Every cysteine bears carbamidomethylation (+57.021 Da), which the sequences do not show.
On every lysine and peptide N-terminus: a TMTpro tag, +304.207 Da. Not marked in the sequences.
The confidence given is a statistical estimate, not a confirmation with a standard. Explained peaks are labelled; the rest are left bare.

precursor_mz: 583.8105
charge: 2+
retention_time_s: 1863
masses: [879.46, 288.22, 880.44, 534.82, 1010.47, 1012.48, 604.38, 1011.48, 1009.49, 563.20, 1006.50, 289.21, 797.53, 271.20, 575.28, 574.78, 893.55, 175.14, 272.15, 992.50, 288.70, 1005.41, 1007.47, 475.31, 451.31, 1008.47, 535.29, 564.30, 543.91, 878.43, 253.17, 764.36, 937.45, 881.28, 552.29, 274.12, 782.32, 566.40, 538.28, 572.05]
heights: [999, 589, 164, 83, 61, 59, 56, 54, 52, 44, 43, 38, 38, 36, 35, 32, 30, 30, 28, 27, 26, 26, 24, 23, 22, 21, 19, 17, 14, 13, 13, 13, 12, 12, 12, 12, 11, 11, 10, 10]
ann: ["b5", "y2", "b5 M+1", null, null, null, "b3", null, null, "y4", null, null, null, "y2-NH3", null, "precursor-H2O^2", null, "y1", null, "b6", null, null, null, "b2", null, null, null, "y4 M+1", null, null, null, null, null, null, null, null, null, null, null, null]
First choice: GIECDIR
Conf.: 0.95
Modified residues: only the fixed ones
Molecular formula: C42[13C]7H84N12[15N]2O16S
Bonds covered: 4 of 6
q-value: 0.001
Source protein: Proliferation marker protein Ki-67 (MKI67, P46013)

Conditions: The sample under study is from Homo sapiens. enzyme=trypsin. Peptide fragmentation: CID. Fragment m/z values are accurate only to about 0.5.